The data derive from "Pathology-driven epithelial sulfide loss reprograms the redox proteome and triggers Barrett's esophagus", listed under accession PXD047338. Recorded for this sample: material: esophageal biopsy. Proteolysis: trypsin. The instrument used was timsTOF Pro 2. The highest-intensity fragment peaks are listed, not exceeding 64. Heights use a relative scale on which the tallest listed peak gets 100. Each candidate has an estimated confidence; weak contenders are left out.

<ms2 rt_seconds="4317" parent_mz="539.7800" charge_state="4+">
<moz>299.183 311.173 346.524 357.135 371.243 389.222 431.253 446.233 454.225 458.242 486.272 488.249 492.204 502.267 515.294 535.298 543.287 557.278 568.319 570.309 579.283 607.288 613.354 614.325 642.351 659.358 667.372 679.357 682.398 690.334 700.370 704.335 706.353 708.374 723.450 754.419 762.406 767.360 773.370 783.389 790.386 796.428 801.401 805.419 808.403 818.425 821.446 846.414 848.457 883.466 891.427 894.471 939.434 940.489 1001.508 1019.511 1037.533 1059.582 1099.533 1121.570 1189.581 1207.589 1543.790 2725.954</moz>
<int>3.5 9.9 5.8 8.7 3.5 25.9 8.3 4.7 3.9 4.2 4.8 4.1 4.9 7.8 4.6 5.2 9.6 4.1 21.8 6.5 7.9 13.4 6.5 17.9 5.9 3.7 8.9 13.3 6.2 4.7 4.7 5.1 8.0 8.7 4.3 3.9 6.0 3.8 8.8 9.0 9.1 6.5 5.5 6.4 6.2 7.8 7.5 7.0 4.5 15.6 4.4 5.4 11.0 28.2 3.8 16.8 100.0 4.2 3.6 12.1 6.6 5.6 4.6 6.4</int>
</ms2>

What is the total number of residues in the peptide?
The peptide has 20 residues.

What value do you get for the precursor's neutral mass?
The expression (m/z − 1.00728) × 4 evaluates to 2155.091 Da.

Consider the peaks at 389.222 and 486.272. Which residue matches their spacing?
The interval measures 97.050 and matches proline (P), residue mass 97.053.

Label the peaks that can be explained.
m/z 431.253: y4
m/z 568.319: y5 +H
m/z 796.428: y7 +DL
m/z 883.466: y8 +S
m/z 940.489: y9 +G
m/z 1037.533: y10 +P
m/z 346.524: y10+++
m/z 389.222: b3 +M(ox)KL
m/z 486.272: b4 +P
m/z 614.325: b5 +Q
m/z 818.425: b7 +FG
m/z 1019.511: y10-H2O
m/z 1121.570: y11-NH3
m/z 1207.589: y12-H2O
m/z 754.419: b7-CH4SO
m/z 801.401: b7-NH3
m/z 1001.508: b9-NH3

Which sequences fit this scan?
M(ox)KLPQFGISTPGSDLHVNAK
Conf.: 99%
Lower-ranked matches: none

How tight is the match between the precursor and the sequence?
That is an error of -8.7 ppm, since the calculated m/z is 539.7847.